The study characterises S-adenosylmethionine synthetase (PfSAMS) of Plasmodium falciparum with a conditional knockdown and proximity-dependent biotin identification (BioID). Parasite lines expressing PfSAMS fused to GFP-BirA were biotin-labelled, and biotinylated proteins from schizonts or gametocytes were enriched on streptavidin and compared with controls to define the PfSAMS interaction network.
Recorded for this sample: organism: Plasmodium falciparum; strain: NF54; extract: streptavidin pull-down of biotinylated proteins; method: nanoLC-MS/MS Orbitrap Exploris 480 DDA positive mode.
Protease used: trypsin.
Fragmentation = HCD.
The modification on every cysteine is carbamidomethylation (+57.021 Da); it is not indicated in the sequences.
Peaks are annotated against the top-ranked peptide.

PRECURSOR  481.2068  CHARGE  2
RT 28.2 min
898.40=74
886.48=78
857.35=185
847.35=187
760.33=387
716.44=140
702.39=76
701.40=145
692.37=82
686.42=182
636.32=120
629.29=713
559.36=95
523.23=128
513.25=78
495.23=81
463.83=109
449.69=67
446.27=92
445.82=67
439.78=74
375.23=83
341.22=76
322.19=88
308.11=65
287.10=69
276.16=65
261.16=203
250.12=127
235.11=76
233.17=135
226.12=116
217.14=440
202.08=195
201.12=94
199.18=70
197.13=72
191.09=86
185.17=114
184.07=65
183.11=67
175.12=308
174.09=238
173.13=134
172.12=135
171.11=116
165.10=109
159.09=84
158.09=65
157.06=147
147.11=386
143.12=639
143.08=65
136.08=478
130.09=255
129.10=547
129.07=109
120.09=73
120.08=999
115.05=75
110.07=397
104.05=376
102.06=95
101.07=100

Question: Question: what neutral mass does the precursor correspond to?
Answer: 960.399 Da, found by subtracting 1.00728 from the m/z and multiplying the difference by 2.

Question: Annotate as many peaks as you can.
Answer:
Imm-F: 120.08
y4: 629.29
y5: 760.33
Imm-M: 104.05
y1: 175.12
a2: 174.09
b2: 202.08
y6: 847.35
y2: 322.19
b2-H2O: 184.07
y1-NH3: 158.09

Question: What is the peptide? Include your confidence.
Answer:
1) NSMFCFR	confident

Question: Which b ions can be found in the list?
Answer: b2.

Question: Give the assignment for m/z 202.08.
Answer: The peak at m/z 202.08 is assigned to b2, which represents the first 2 residues (NS), charge 1+.